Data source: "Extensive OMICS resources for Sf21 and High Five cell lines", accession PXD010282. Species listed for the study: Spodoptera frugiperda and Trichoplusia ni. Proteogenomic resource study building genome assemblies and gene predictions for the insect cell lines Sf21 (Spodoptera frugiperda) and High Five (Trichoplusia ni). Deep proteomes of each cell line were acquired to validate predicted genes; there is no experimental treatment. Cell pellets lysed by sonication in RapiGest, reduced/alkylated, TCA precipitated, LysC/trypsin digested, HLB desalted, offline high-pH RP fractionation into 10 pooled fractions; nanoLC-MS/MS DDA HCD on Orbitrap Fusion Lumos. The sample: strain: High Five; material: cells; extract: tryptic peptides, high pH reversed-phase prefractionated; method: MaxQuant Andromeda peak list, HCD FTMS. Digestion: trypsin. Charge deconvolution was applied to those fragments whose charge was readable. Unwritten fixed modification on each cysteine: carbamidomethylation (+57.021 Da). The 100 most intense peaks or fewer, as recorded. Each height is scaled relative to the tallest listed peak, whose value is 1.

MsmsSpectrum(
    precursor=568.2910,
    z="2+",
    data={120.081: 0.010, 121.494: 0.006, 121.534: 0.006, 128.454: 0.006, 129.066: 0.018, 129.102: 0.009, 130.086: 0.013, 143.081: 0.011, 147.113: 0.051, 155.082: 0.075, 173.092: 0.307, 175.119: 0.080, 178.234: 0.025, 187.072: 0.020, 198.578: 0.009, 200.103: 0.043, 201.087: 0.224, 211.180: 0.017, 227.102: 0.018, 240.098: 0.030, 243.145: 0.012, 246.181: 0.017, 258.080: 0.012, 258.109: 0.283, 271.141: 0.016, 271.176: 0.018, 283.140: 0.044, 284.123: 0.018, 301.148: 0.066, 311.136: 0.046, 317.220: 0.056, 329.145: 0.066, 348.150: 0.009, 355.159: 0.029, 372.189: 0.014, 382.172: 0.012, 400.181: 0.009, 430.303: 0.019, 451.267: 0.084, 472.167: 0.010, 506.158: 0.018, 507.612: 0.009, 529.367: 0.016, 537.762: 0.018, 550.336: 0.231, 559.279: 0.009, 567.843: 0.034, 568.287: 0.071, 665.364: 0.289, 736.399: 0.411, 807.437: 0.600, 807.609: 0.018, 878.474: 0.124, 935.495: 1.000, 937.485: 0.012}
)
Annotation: 175.12 = y1 +R, 451.27 = y3 +YL, 550.34 = y4 +V, 665.36 = y5 +D, 736.40 = y6 +A, 807.44 = y7 +A, 878.47 = y8 +A, 935.50 = y9 +G, 201.09 = b2 +AE, 258.11 = b3 +G, 329.15 = b4 +A, 400.18 = b5 +A, 271.18 = y2-NH3, 240.10 = b3-H2O, 311.14 = b4-H2O, 382.17 = b5-H2O, 173.09 = a2, 301.15 = a4, 372.19 = a5, 568.29 = prec^2+, 129.07 = int(GA), 143.08 = int(AA), 187.07 = int(EG), 200.10 = int(GAA), 271.14 = int(GAAA)
Peptide call: AEGAAADVYLR 99%
PTMs: none
Precursor error: +0.4 ppm
Share of listed intensity explained: 87%
Backbone bonds with an ion: 8 of 10
Taxon: Trichoplusia ni
Observed mass: 1134.567 Da